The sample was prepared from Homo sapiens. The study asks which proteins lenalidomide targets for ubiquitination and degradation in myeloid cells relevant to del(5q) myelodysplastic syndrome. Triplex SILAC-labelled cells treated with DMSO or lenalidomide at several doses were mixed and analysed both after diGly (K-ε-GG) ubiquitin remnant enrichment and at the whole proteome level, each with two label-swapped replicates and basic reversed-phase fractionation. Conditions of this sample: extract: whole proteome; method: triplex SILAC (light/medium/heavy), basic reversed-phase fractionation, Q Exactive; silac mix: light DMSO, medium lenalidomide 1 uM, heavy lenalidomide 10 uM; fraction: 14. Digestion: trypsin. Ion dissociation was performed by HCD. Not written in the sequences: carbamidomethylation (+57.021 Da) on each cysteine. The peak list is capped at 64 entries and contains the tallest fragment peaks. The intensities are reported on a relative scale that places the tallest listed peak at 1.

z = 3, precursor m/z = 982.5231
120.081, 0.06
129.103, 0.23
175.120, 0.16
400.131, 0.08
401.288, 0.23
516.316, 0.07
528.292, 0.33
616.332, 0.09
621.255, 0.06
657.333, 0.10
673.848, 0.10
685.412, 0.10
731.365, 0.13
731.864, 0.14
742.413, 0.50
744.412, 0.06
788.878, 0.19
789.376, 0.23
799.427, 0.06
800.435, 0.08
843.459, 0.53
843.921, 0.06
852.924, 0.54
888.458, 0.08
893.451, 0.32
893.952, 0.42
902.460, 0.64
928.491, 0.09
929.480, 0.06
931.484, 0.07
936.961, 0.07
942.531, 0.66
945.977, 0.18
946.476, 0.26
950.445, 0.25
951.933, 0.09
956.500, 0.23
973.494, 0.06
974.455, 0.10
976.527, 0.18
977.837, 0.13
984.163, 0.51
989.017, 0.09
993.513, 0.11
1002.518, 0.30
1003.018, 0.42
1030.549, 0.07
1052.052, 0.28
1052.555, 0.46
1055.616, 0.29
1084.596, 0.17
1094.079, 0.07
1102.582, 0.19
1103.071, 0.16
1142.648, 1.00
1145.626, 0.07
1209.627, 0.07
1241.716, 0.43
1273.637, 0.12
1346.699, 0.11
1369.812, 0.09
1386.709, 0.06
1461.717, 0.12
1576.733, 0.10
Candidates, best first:
1. RKQDEWIKFDDDKVSIVTPEDILR	99%
Modified residues: none
Theoretical neutral mass: 2944.5294 Da
Mass error: +6.1 ppm
Matched intensity: 81%
Backbone bonds with an ion: 17 of 23
Observed mass: 2944.547 Da
Order taken from the database: R1-D4, W6-I7, P19-E20
Peak labels: y10 (1142.648); y8 (942.531); b14^2+ (902.460); b13^2+ (852.924); y7 (843.459); y6 (742.413); b17^2+ isotope (1052.555); y11 (1241.716); b16^2+ isotope (1003.018); b14-NH3^2+ (893.952); b4 (528.292); b14-H2O^2+ (893.451); b16^2+ (1002.518); y9 (1055.616); b17^2+ (1052.052); b15^2+ isotope (946.476); y3 (401.288); b7 (956.500); b12^2+ isotope (789.376); b18^2+ (1102.582); b12^2+ (788.878); b15^2+ (945.977); p-H2O^3+ (976.527); b8 (1084.596); y1 (175.120); b11^2+ isotope (731.864); b11^2+ (731.365); b11 (1461.717); b10 (1346.699); b16-H2O^2+ (993.513); y12^2+ (685.412); b10^2+ (673.848); b12 (1576.733); b5 (657.333); b9^2+ (616.332); y12 (1369.812); y14^2+ (800.435); y16^2+ (931.484); y20^2+ (1209.627); y4 (516.316); y23-NH3^2+ (1386.709); immonium F (120.081); b13-H2O^2+ (843.921)